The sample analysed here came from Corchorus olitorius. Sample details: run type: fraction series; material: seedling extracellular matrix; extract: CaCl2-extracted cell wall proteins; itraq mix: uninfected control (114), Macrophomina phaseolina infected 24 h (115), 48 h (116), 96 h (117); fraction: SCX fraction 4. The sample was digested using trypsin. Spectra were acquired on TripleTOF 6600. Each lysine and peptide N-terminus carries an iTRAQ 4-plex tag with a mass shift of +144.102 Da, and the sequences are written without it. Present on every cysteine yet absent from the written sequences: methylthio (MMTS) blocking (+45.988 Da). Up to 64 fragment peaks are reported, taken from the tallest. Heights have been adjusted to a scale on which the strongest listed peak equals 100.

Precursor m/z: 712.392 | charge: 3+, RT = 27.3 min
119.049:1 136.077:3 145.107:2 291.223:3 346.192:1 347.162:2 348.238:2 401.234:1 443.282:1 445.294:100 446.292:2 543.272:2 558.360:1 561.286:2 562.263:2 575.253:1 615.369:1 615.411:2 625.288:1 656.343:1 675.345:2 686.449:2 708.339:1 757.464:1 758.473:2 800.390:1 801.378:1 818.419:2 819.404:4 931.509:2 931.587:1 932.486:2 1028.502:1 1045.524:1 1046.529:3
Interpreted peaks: 291.223 (y1), 348.238 (y2), 445.294 (y3), 615.411 (y5), 686.449 (y6), 757.464 (y7), 346.192 (b2), 561.286 (b5), 818.419 (b8), 931.509 (b9), 1045.524 (b10), 543.272 (b5-H2O), 656.343 (b6-H2O), 800.390 (b8-H2O), 801.378 (b8-NH3), 1028.502 (b10-NH3), 136.077 (imm(Y))
Putative peptide: SNAGSISGINYGLAAGLPGK
Certainty: 0.90
Alternative assignments: none close
Mods: only the fixed ones; Chemical formula: C88[13C]6H155N25[15N]2O29; Calculated mass: 2134.1626 Da; Explained intensity: 82%; Organism: Corchorus olitorius; Neutral mass: 2134.154 Da; Order taken from the database: S1-N2, A3-S5, I6-G8, Y11-L13, G16-L17